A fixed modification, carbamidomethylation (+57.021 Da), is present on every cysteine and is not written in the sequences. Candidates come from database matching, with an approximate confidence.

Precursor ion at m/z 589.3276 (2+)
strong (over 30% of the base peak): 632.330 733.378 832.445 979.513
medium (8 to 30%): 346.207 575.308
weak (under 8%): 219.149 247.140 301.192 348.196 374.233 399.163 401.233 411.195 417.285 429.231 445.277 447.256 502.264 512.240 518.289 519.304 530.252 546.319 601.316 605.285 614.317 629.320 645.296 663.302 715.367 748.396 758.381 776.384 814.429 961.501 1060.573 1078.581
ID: VVFVTGGGSGIGK
Confidence in the match: 0.99
Modifications: none | Molecular formula: C53H88N14O16 | Share of listed intensity explained: 90% | Backbone bonds with an ion: 8 of 12 | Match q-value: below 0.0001 | Protein: NAD(P)-binding protein (PDIGIT_LOCUS2719, A0A9W4XR56) | Species: Periconia digitata | Neutral mass: 1176.641 Da | Order not fixed by the main ion series: G8-S9, G10-K13
Identified fragments: 219.15 [int. VF-CO] | 247.14 [int. VF] | 346.21 [b3] | 374.23 [y4] | 417.29 [a4] | 445.28 [b4] | 447.26 [int. VFVT] | 518.29 [y6] | 546.32 [b5] | 575.31 [y7] | 614.32 [y8-H2O] | 632.33 [y8] | 715.37 [y9-H2O] | 733.38 [y9] | 814.43 [y10-H2O] | 832.45 [y10] | 961.50 [y11-H2O] | 979.51 [y11] | 1060.57 [y12-H2O] | 1078.58 [y12]

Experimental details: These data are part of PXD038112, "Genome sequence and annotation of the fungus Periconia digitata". Organism(s): Periconia digitata. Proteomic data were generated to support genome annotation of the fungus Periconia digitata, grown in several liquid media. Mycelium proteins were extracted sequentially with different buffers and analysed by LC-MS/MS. Peptides were produced with trypsin as the protease. The mass spectrometer used for acquisition was timsTOF Pro.